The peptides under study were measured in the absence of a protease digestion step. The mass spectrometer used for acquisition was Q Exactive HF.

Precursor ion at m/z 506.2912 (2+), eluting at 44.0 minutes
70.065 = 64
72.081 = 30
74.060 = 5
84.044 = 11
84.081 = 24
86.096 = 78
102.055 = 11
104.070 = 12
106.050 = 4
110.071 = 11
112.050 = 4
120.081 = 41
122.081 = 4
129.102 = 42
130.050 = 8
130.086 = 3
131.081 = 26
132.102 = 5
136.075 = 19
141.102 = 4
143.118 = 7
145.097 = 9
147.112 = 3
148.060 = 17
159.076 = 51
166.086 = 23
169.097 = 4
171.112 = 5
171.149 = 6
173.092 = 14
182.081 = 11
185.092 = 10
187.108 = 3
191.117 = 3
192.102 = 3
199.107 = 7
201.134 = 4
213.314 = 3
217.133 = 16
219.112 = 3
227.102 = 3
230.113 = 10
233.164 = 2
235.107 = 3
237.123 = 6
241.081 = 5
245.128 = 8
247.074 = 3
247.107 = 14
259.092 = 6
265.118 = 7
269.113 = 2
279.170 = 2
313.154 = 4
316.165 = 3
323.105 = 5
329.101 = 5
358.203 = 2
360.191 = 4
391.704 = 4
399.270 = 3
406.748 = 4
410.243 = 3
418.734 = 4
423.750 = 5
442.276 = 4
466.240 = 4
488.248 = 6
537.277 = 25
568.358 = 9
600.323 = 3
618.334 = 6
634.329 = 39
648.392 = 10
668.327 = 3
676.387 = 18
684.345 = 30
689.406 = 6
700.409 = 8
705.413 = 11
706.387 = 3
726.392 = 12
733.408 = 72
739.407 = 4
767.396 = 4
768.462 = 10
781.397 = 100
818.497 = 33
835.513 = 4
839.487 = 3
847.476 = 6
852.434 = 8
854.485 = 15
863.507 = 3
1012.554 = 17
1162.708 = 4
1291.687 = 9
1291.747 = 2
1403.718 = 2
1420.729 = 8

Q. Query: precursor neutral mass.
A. That works out to 1010.568 Da: (m/z − 1.00728) × 2.

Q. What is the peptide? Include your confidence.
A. TAIRPHGIF (confidence 0.99)

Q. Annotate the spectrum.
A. y1 at 166.086 | y2 at 279.170 | y7 at 839.487 | b2 at 173.092 | b4 at 442.276 | b6 at 676.387 | b7 at 733.408 | b8^2 at 423.750 | b7-H2O^2 at 358.203 | a1 at 74.060 | a2 at 145.097 | a6 at 648.392 | a7 at 705.413 | imm. P at 70.065 | imm. L/I at 86.096 | imm. H at 110.071 | imm. F at 120.081

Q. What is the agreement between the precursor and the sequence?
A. Computed m/z 506.2904, giving +1.7 ppm error.